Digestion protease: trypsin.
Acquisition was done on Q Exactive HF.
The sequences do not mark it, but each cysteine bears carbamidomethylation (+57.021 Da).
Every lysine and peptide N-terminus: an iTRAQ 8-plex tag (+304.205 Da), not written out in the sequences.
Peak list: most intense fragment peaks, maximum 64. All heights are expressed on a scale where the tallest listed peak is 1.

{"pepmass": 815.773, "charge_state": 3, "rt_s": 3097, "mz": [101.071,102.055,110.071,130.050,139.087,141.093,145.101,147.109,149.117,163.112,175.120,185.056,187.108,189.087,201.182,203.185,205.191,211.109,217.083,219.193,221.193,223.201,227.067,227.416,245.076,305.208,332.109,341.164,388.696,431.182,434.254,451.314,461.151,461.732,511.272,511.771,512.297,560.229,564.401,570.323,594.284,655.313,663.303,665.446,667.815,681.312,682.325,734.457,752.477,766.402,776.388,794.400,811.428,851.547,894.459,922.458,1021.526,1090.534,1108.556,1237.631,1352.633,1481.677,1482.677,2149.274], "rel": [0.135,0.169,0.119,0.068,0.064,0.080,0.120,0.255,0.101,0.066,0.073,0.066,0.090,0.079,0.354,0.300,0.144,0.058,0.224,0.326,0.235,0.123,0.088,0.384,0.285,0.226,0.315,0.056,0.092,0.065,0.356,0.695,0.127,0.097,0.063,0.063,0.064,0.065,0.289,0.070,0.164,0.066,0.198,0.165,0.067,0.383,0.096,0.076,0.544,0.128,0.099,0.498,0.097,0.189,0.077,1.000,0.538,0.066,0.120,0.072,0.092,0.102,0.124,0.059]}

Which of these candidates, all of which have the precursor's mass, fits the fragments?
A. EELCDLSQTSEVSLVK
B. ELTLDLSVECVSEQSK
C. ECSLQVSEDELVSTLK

(C)

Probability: 99%
Annotated peaks:
922.458,b5+
451.314,y1+
752.477,y4+
1021.526,b6+
794.400,b4+
681.312,b3+
434.254,b1+
332.109,int SED
564.401,y2+
245.076,int ED
217.083,int SE
663.303,b3-H2O+
851.547,y5+
102.055,imm(E)
665.446,y3+
594.284,b2+
101.071,imm(Q)
766.402,a4+
461.151,int SEDE
1482.677,b10+ isotope
1108.556,b7+
1481.677,b10+
776.388,b4-H2O+
1352.633,b9+
187.108,int VS
227.067,int ED-H2O
189.087,int ST
894.459,a5+